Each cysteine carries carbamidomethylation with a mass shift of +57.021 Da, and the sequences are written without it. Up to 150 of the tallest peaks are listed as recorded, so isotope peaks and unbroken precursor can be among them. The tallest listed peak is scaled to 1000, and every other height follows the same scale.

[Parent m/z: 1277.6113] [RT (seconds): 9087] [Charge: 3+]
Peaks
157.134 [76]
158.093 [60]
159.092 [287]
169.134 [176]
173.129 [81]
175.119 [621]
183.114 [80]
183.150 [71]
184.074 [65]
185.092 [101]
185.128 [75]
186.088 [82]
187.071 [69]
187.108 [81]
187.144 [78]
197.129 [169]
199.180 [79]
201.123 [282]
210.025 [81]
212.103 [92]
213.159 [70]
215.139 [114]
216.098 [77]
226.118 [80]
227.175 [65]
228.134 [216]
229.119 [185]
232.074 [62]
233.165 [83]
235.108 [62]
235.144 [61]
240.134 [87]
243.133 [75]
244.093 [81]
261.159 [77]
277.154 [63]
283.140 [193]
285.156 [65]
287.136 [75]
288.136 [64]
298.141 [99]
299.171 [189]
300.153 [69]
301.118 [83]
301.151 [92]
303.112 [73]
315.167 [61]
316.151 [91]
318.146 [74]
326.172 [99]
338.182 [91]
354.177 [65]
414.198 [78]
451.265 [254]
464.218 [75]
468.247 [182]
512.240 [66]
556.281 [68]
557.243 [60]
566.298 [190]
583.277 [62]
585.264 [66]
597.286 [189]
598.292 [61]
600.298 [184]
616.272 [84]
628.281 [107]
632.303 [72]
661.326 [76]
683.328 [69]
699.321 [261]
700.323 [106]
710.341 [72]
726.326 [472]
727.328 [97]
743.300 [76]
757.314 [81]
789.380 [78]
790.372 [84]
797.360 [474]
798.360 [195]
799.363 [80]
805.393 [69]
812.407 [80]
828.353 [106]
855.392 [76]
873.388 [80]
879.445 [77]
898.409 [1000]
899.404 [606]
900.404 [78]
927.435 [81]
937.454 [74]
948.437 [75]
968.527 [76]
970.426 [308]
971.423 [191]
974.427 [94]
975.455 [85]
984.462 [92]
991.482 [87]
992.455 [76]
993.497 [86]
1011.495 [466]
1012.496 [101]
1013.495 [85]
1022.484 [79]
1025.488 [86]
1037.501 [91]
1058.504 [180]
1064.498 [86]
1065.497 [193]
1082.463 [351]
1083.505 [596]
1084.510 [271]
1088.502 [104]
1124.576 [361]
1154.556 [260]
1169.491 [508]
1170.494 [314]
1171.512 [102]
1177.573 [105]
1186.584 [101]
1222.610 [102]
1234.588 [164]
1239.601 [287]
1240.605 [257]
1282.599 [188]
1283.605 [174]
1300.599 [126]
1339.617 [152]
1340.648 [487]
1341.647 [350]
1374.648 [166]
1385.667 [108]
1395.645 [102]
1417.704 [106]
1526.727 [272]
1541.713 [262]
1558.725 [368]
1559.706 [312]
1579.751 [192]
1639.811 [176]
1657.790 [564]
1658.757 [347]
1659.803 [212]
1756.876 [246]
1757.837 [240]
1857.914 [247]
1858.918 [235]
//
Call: GVDPVECAAAIAGESSTATWTVVW[Dioxidation]TDLLTACDLYR
Assignment confidence: very likely, 90%
Modified residues: dioxidation on W24
Molecular formula: C166H256N42O58S2
Calculated mass: 3829.7815 Da
Bonds covered: 23 of 34
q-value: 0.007
Measured neutral mass: 3829.812 Da
Annotated peaks: internal AI-CO 157.13, y1-NH3 158.09, imm(W) 159.09, internal PV-CO 169.13, internal TV-CO 173.13, y1 175.12, internal TV-H2O 183.11, internal AI 185.13, internal GE 187.07, internal LT-CO 187.14, internal PV 197.13, internal LL-CO 199.18, internal TV 201.12, internal LT 215.14, internal LL 227.18, internal VE 229.12, internal CA 232.07, internal LY 277.15, internal TW 288.14, internal CAA 303.11, internal VW[Dioxidation] 318.15, internal PVE 326.17, y2 338.18, y3 451.27, b5 468.25, y4 566.30, b6 597.29, b6 isotope 598.29, y5 726.33, y5 isotope 727.33, b7 757.31, y6 797.36, y6 isotope 798.36, y6 2nd isotope 799.36, b8 828.35, y7 898.41, b10 970.43, b10 isotope 971.42, y8-H2O 993.50, y8 1011.50, y8 isotope 1012.50, y8 2nd isotope 1013.50, y16 2+ 1022.48, y17-NH3 2+ 1064.50, b11-H2O 1065.50, b11 1083.51, b11 isotope 1084.51, y9 1124.58, b12 1154.56, y10 1239.60, y10 isotope 1240.61, y11 1340.65, y11 isotope 1341.65, y24 2+ 1374.65, y12-NH3 1541.71, y12 1558.73, y13 1657.79, y14 1756.88, y15 1857.91, y15 isotope 1858.92

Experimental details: Proteins were subjected to digestion with trypsin. MS instrument: Q Exactive.